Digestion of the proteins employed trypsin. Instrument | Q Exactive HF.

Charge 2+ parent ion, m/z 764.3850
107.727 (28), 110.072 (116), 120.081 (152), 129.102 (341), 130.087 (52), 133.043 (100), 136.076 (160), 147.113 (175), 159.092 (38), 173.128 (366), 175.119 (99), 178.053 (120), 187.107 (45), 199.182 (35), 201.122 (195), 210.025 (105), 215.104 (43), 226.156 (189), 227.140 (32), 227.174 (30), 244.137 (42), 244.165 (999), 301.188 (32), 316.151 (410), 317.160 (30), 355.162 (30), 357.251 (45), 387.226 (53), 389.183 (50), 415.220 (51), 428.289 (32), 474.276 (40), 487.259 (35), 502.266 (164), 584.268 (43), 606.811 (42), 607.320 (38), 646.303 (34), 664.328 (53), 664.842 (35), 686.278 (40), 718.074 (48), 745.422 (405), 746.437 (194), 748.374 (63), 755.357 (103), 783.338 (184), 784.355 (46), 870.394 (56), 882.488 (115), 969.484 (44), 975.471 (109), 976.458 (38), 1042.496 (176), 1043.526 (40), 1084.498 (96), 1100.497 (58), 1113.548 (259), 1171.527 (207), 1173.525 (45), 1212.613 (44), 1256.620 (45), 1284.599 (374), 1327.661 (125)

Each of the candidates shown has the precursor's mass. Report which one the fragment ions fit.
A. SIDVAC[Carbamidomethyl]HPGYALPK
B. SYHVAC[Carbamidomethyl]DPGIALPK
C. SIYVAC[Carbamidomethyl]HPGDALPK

A, SIDVAC[Carbamidomethyl]HPGYALPK.

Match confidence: very strong
Annotation:
110.072	immonium H
129.102	y1-H2O+
130.087	y1-NH3+
133.043	immonium C(cam)
136.076	immonium Y
147.113	y1+
173.128	a2+
187.107	int. DV-CO
201.122	b2+
215.104	int. DV
226.156	y2-H2O+
227.140	y2-NH3+
244.165	y2+
316.151	b3+
357.251	y3+
387.226	a4+
389.183	int. PGYA
415.220	b4+
428.289	y4+
502.266	int. PGYAL
606.811	y11++
664.328	y12++
745.422	y7+
755.357	a7+
783.338	b7+
882.488	y8+
1042.496	y9+
1100.497	b10+
1113.548	y10+
1171.527	b11+
1212.613	y11+
1284.599	b12+
1327.661	y12+